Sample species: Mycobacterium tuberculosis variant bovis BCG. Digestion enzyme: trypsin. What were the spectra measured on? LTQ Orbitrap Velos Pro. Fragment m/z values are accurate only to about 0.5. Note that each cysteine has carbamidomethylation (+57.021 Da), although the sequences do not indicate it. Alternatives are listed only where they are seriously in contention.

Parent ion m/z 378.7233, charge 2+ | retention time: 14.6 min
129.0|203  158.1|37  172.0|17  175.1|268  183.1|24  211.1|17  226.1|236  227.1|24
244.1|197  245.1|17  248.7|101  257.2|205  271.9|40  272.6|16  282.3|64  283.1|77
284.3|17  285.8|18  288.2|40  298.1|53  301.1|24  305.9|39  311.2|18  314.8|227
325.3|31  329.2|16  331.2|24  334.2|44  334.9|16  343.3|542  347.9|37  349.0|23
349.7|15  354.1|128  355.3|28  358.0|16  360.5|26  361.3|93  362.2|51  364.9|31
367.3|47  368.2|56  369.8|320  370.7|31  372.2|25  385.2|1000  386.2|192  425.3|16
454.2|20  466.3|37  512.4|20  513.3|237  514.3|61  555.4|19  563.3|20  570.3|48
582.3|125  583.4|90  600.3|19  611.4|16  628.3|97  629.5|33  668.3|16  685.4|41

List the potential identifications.
AGDKPIR (prob. 99%)

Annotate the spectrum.
y3: 385.2
y6^2: 343.3
p-H2O^2: 369.8
y1: 175.1
y4: 513.3
b3-H2O: 226.1
y5^2: 314.8
y4^2: 257.2
b2: 129.0
b3: 244.1
y3+i: 386.2
b4-H2O: 354.1
b6: 582.3
y5: 628.3
y4+i: 514.3
y3-NH3: 368.2
y3-H2O: 367.3
y6: 685.4
y2: 288.2
y1-NH3: 158.1
y5+i: 629.5
b4: 372.2

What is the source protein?
Alanine racemase (ERS027661_03752, A0A655AJQ1), residues 56 to 62; the same sequence is also encoded elsewhere (other genes: 5).

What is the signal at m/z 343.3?
The m/z 343.3 peak is y6^2, meaning the last 6 residues (GDKPIR), charge 2+.

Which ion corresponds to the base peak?
You are looking at y3 at m/z 385.2, which corresponds to the last 3 residues (PIR), charge 1+.

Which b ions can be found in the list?
b2, b3, b4 and b6.